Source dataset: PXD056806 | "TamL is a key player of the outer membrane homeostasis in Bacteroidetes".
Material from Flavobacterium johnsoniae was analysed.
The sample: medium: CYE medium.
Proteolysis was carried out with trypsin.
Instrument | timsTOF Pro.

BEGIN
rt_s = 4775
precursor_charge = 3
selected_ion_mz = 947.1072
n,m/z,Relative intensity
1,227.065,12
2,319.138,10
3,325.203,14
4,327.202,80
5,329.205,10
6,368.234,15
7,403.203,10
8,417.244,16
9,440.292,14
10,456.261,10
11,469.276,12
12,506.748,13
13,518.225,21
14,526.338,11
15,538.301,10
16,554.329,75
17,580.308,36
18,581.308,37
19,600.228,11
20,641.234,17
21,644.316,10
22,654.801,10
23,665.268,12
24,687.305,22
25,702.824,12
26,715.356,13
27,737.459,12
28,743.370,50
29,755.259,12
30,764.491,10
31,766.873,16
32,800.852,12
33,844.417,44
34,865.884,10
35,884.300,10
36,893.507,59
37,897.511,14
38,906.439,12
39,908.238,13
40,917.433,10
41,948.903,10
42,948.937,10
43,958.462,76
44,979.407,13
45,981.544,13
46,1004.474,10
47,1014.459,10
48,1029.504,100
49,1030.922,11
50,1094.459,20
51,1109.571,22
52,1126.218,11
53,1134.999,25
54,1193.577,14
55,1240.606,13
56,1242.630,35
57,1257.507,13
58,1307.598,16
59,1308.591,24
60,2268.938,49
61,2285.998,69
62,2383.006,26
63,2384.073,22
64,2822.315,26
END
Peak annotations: y8 at 1029.504, b3 at 327.202, y7 at 958.462, b5 at 554.329, y18 at 2285.998, b8 at 893.507, y5 at 743.370, y18-NH3 at 2268.938, y6 at 844.417, y4 at 580.308, y19-NH3 at 2383.006, y18-NH3²⁺ at 1134.999, y10 13C at 1308.591, b10 at 1109.571, PIESEM internal at 687.305, y10 at 1307.598, y3 at 417.244, b4 at 440.292, y8-NH3²⁺ at 506.748, b11 at 1240.606, y13²⁺ at 865.884
Shortlist:
1) VNIINPIESEMYEDYANTYYELR, probability 99%
Formula: C127H187N29O43S | Precursor mass error: -2.1 ppm | Matched intensity: 58% | Bond coverage: 13 of 22 | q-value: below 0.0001